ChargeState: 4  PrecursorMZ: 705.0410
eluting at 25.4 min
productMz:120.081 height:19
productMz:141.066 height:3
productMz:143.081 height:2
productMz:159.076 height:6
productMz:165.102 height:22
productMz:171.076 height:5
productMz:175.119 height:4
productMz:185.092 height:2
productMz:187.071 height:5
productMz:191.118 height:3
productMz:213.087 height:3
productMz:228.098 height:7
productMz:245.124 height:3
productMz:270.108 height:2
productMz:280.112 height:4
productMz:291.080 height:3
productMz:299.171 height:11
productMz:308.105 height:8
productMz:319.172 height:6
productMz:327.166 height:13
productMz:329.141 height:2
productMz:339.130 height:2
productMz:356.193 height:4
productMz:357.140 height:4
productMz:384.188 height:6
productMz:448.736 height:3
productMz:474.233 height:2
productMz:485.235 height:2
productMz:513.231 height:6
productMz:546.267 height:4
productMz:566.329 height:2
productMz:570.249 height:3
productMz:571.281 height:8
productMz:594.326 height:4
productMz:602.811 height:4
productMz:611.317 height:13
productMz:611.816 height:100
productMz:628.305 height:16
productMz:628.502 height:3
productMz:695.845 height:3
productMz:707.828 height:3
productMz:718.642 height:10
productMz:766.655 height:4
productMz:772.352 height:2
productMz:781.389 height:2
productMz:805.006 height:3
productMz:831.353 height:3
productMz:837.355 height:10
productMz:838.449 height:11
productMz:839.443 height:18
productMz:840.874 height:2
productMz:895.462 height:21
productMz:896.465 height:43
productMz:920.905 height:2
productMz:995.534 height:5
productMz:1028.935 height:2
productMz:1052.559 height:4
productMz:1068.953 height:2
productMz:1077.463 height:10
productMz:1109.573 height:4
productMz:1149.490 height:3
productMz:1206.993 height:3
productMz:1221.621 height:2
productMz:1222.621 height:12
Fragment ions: 120.08: F immonium, 175.12: y1, 245.12: y2-NH3, 270.11: int(PDG), 280.11: a2, 308.11: b2, 319.17: y3, 357.14: int(PDGS), 546.27: y9(2+), 707.83: y12(2+), 718.64: y18(3+), 766.66: y20(3+), 772.35: y13(2+), 805.01: y21(3+), 837.36: y22(3+), 840.87: y14(2+), 920.91: y15(2+), 1028.94: y17(2+), 1068.95: y18-NH3(2+), 1077.46: y18(2+), 1149.49: y20(2+), 1206.99: y21(2+)
Sequence: FC[+57.0215]PDGSPSEC[+57.0215]HEHADC[+57.0215]VLERDGSR
Est. probability: 99%
Other contenders: none found
PTMs: carbamidomethylation on C2, carbamidomethylation on C10 and carbamidomethylation on C16; Formula: C112H169N37O43S3; Calculated mass: 2816.1337 Da; Intensity explained: 22%; Protein: Cartilage oligomeric matrix protein (COMP, P49747); Residues the ladder does not order: F1-C2, G5-S6, S8-E9, H13-D15, C16-D21, G22-S23

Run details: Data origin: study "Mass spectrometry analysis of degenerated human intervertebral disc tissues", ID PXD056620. Taxon: Homo sapiens. The sample: material: intervertebral disc; clinical group: degenerative disc disease. Digested with trypsin. Instrument: Q Exactive HF (fragmentation by HCD).